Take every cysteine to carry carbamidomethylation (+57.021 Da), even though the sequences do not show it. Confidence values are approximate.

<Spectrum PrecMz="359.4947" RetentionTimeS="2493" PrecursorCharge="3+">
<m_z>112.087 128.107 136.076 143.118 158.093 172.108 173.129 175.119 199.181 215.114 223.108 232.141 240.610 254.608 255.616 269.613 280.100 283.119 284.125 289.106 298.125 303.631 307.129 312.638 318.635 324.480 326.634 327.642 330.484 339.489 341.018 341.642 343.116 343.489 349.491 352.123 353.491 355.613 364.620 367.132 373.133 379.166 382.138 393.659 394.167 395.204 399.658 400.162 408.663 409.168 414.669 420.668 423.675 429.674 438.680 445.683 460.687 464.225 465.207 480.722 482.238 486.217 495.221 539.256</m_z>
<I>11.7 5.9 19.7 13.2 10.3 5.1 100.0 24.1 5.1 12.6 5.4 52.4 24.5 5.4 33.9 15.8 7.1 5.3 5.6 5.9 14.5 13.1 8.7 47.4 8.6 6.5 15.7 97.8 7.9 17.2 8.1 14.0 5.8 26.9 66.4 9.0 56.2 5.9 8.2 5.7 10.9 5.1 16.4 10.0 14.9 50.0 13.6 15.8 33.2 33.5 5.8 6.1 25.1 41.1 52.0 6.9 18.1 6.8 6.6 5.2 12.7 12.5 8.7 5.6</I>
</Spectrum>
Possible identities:
* SLIGEGSYGR with a calcium ion in place of two protons (+37.947 Da) (unlocalised) [fairly confident, 90%]
Fragment assignments:
m/z 175.119: y1
m/z 232.141: y2
m/z 395.204: y3
m/z 482.238: y4
m/z 539.256: y5
m/z 382.138: y7²⁺
m/z 438.680: y8²⁺
m/z 495.221: y9²⁺
m/z 330.484: y9³⁺
m/z 158.093: y1-NH3
m/z 215.114: y2-NH3
m/z 464.225: y4-H2O
m/z 465.207: y4-NH3
m/z 373.133: y7-H2O²⁺
m/z 429.674: y8-H2O²⁺
m/z 486.217: y9-H2O²⁺
m/z 173.129: a2
m/z 353.491: prec-H2O³⁺
m/z 112.087: immonium R-NH3
m/z 136.076: immonium Y

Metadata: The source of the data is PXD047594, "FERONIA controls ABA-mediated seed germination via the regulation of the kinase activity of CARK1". The specimen is from Arabidopsis thaliana. The sample: material: immunoprecipitated protein; extract: immunoprecipitation, tryptic digest. Proteolysis was carried out with trypsin. Mass spectrometer: Q Exactive HF. Fragmentation method: HCD.